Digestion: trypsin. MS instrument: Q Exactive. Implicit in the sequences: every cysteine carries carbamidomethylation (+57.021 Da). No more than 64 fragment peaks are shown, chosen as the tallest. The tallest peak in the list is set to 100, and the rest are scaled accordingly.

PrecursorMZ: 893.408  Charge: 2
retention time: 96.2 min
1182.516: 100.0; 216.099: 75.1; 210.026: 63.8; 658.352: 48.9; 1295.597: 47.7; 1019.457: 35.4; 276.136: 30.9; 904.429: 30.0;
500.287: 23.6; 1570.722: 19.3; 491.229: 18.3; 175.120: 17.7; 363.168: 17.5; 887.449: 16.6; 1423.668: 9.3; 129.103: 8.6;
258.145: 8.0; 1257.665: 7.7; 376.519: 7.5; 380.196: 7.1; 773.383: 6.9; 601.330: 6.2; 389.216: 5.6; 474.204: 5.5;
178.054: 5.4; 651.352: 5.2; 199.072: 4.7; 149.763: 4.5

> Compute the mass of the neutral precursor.
Computed: 1784.801 Da. Method: (m/z − 1.00728) × 2.

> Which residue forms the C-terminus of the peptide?
R (arginine).

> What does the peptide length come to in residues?
It contains 15 residues.

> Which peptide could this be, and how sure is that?
#1 SQFQIYDMDGTPVER	0.99

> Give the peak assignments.
175.120 -> y1; 500.287 -> y4; 601.330 -> y5; 658.352 -> y6; 773.383 -> y7; 904.429 -> y8; 1019.457 -> y9; 1182.516 -> y10; 1295.597 -> y11; 1423.668 -> y12; 1570.722 -> y13; 216.099 -> b2; 363.168 -> b3; 491.229 -> b4; 199.072 -> b2-NH3; 474.204 -> b4-NH3; 276.136 -> internal-QF

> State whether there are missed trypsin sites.
There are none.

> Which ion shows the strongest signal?
m/z 1182.516 is labelled y10, which refers to the last 10 residues (YDMDGTPVER), charge 1+.

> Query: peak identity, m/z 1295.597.
Ion y11 is the peak at m/z 1295.597: the last 11 residues (IYDMDGTPVER), charge 1+.